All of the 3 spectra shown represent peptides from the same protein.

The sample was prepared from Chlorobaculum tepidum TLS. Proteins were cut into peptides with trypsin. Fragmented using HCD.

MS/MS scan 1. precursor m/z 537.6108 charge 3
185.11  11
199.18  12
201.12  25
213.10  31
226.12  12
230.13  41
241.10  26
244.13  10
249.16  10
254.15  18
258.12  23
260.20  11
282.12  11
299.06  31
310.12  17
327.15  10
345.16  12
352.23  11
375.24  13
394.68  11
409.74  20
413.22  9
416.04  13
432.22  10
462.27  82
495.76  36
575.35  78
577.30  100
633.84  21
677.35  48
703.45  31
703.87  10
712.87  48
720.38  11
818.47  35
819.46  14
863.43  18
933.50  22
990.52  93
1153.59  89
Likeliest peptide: WASIYGDDKLSTVR (firm)
Marked peaks: int(SI) (201.12) | a2 (230.13) | int(DK) (244.13) | b2 (258.12) | b3-H2O (327.15) | b3 (345.16) | y6^2 (352.23) | y3 (375.24) | y7^2 (409.74) | y4 (462.27) | y9^2 (495.76) | y5 (575.35) | y10^2 (577.30) | y11^2 (633.84) | y12^2 (677.35) | y6 (703.45) | y13-H2O^2 (703.87) | y13^2 (712.87) | y7 (818.47) | y8 (933.50) | y9 (990.52) | y10 (1153.59)

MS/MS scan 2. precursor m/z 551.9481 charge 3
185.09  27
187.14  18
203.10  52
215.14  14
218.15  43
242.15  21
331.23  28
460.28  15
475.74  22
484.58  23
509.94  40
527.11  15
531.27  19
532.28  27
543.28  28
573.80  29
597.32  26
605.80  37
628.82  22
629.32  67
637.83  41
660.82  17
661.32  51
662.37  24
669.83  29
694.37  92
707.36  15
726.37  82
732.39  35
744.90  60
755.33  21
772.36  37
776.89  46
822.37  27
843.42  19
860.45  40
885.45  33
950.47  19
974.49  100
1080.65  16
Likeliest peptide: TTIQM[Oxidation]IKDKEM[Oxidation]QR (firm)
Marked peaks: b2-H2O (185.09) | b2 (203.10) | y7^2 (475.74) | y11^3 (484.58) | y8^2 (532.28) | y9-CH4SO^2 (573.80) | y9^2 (605.80) | y10-CH4SO^2 (637.83) | y10-H2O^2 (660.82) | y10-NH3^2 (661.32) | y10^2 (669.83) | y11-CH4SO^2 (694.37) | y5 (707.36) | y11^2 (726.37) | y12-CH4SO^2 (744.90) | y12^2 (776.89) | y6 (822.37) | y7 (950.47)

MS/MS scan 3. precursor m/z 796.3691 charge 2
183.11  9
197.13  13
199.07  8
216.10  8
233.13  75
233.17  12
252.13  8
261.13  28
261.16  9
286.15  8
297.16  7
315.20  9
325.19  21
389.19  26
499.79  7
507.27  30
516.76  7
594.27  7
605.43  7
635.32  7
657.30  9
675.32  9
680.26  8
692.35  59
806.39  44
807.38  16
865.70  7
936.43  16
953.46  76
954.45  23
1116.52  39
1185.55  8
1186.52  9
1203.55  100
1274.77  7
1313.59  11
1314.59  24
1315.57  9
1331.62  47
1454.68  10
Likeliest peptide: M[Oxidation]LQSYFNGQGFQR (firm)
Marked peaks: b2-CH4SO (197.13) | int(QS) (216.10) | a2 (233.13) | b2 (261.13) | y2-NH3 (286.15) | b3-CH4SO (325.19) | b3 (389.19) | y4 (507.27) | y5 (635.32) | y11-H2O^2 (657.30) | y6-NH3 (675.32) | y6 (692.35) | y7 (806.39) | y8-NH3 (936.43) | y8 (953.46) | y9 (1116.52) | y10-H2O (1185.55) | y10-NH3 (1186.52) | y10 (1203.55) | y11-NH3 (1314.59) | y11 (1331.62)

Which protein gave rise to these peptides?
Magnesium protoporphyrin IX methyltransferase (bchM, Q8KB38).

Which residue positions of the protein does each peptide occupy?
MLQSYFNGQGFQR (14-26), WASIYGDDKLSTVR (27-40), TTIQMIKDKEMQR (190-202).

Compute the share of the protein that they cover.
The coverage comes to 40 of 232 residues, or 17%.